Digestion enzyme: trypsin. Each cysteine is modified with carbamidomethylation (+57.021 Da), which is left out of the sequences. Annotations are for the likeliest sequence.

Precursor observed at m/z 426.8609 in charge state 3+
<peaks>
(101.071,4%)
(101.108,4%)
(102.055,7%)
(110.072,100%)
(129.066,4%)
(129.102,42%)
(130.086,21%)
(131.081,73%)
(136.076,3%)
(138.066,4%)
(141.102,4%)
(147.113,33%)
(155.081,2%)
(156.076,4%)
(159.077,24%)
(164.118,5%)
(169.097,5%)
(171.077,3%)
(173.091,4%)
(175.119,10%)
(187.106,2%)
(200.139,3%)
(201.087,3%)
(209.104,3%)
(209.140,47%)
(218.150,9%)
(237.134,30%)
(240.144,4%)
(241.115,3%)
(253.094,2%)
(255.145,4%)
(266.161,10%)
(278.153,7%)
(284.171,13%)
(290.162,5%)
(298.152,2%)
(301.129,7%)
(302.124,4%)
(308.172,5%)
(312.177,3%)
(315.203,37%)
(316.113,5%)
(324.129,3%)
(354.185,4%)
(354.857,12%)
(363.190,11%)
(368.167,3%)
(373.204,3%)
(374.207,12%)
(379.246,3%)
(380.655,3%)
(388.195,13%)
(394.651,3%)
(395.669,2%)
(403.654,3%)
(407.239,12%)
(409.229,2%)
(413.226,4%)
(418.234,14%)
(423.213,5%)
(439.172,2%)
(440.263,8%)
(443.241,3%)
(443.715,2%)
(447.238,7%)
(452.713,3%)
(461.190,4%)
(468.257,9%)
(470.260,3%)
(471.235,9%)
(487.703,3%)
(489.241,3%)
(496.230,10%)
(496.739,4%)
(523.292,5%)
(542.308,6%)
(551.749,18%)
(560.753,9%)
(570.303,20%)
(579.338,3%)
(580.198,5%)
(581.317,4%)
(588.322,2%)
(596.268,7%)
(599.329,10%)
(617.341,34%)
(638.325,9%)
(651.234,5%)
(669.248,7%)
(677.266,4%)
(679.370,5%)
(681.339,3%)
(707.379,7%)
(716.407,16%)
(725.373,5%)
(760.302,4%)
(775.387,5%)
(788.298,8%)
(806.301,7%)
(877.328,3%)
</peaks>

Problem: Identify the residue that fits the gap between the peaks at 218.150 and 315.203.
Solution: The spacing of 97.053 matches proline (P), whose residue mass is 97.053.

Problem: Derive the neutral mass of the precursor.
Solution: Take the m/z, subtract 1.00728, multiply what remains by 3, and you get 1277.561 Da.

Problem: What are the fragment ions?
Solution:
ion	m/z
y1	147.113
y2	218.150
y3	315.203
y5	523.292
y6	638.325
y7	775.387
y7(2+)	388.195
y8(2+)	452.713
y9(2+)	496.230
y10(2+)	560.753
y11(2+)	596.268
b2	159.077
y1-18	129.102
y1-17	130.086
y2-18	200.139
y8-18(2+)	443.715
y10-18(2+)	551.749
a2	131.081
internal-HDA	324.129
internal-HDAH	461.190
immonium K	101.108
immonium E	102.055
immonium H	110.072

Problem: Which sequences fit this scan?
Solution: {"SAESEHDAHPAK": "99%"}